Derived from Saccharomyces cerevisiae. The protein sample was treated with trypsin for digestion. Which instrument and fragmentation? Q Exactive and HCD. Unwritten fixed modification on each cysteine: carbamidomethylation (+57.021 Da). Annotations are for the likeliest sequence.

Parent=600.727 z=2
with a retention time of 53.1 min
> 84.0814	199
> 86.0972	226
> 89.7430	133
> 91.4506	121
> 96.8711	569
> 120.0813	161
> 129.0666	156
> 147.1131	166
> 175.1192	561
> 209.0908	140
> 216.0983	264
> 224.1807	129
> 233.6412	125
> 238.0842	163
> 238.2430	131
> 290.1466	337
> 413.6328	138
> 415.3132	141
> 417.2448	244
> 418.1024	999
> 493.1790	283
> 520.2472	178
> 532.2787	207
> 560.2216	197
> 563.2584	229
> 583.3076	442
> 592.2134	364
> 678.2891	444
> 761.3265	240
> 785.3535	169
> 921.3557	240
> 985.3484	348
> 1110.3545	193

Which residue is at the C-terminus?
Residue: arginine (R).

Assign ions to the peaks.
175.1192 (y1); 290.1466 (y2); 563.2584 (y4); 678.2891 (y5); 985.3484 (y7); 493.1790 (y7(2+)); 216.0983 (b2); 761.3265 (y6-CH4SO); 921.3557 (y7-CH4SO); 592.2134 (precursor-NH3(2+)); 86.0972 (imm(L/I))

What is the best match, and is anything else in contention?
TNCM[+15.9949]DCLDR, very high